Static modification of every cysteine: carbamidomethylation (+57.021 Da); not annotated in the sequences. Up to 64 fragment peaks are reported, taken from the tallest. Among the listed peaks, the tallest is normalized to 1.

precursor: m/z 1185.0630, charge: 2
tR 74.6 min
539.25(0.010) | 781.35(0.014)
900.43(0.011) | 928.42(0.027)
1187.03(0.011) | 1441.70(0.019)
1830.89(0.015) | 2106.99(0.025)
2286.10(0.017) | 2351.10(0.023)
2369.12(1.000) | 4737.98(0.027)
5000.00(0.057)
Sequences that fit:
- YVFEGANFPTTPEAMEYFKK (prob. 60%)
- something else (prob. 40%)
Neutral mass: 2368.111 Da
Fragment annotation: y12 1441.70, y16 1830.89, y18 2106.99, b4 539.25, b7 781.35, b8 928.42, precursor 2369.12

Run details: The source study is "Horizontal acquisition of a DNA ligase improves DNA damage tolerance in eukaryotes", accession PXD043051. This sample is of Adineta vaga origin. Sample details: material: whole animal soluble protein extract. Peptides were generated by digestion with trypsin. The measurements were made on timsTOF Pro.